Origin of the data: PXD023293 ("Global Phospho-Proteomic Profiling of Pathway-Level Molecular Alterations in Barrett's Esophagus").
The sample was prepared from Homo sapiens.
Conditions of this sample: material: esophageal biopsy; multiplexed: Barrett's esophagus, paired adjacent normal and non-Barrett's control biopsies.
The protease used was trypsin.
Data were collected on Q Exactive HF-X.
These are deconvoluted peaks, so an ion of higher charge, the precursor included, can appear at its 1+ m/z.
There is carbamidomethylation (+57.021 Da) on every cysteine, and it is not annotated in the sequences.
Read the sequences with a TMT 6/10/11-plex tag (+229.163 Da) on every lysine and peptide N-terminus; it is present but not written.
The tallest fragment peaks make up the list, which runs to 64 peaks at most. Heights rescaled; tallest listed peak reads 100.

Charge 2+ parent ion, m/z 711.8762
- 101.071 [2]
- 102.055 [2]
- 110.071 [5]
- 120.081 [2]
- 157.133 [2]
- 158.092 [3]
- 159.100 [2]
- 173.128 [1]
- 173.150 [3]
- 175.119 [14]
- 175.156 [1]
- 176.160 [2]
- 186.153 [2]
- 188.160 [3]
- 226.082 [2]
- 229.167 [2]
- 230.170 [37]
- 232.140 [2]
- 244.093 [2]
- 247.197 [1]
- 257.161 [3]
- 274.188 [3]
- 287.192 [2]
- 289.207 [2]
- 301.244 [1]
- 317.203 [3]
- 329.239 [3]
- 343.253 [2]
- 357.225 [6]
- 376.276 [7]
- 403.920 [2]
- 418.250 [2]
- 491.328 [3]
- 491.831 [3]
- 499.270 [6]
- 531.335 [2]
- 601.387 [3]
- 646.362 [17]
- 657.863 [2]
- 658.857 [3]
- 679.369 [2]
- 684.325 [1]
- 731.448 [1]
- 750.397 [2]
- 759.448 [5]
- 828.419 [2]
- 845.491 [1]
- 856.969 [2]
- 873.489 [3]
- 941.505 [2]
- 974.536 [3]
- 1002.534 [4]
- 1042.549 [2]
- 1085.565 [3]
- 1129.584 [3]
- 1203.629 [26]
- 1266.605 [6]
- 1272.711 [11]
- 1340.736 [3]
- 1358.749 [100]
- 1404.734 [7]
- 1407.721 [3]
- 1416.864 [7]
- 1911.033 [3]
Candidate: STLDINEM[Oxidation]VR (prob. 99%)
Backbone bonds with an ion: 9 of 9 | Source protein: Cytospin-A (SPECC1L, Q69YQ0) | Neutral mass: 1421.738 Da | Residues whose order the peaks leave open: none
Assignments:
- 101.071 [2] "n/a"
- 102.055 [2] "immonium E"
- 110.071 [5] "n/a"
- 120.081 [2] "n/a"
- 157.133 [2] "n/a"
- 158.092 [3] "y1-NH3+"
- 159.100 [2] "n/a"
- 173.128 [1] "n/a"
- 173.150 [3] "n/a"
- 175.119 [14] "y1+"
- 175.156 [1] "n/a"
- 176.160 [2] "n/a"
- 186.153 [2] "n/a"
- 188.160 [3] "n/a"
- 226.082 [2] "n/a"
- 229.167 [2] "n/a"
- 230.170 [37] "intact tag"
- 232.140 [2] "n/a"
- 244.093 [2] "n/a"
- 247.197 [1] "n/a"
- 257.161 [3] "y2-NH3+"
- 274.188 [3] "y2+"
- 287.192 [2] "n/a"
- 289.207 [2] "a1+"
- 301.244 [1] "n/a"
- 317.203 [3] "b1+"
- 329.239 [3] "n/a"
- 343.253 [2] "n/a"
- 357.225 [6] "y3-CH4SO+"
- 376.276 [7] "n/a"
- 403.920 [2] "n/a"
- 418.250 [2] "b2+"
- 491.328 [3] "n/a"
- 491.831 [3] "n/a"
- 499.270 [6] "n/a"
- 531.335 [2] "b3+"
- 601.387 [3] "n/a"
- 646.362 [17] "b4+"
- 657.863 [2] "n/a"
- 658.857 [3] "n/a"
- 679.369 [2] "n/a"
- 684.325 [1] "n/a"
- 731.448 [1] "a5+"
- 750.397 [2] "n/a"
- 759.448 [5] "b5+"
- 828.419 [2] "y7-CH4SO+"
- 845.491 [1] "a6+"
- 856.969 [2] "n/a"
- 873.489 [3] "b6+"
- 941.505 [2] "y8-CH4SO+"
- 974.536 [3] "a7+"
- 1002.534 [4] "b7+"
- 1042.549 [2] "y9-CH4SO+"
- 1085.565 [3] "b8-CH4SO+"
- 1129.584 [3] "n/a"
- 1203.629 [26] "n/a"
- 1266.605 [6] "n/a"
- 1272.711 [11] "n/a"
- 1340.736 [3] "n/a"
- 1358.749 [100] "n/a"
- 1404.734 [7] "n/a"
- 1407.721 [3] "n/a"
- 1416.864 [7] "n/a"
- 1911.033 [3] "n/a"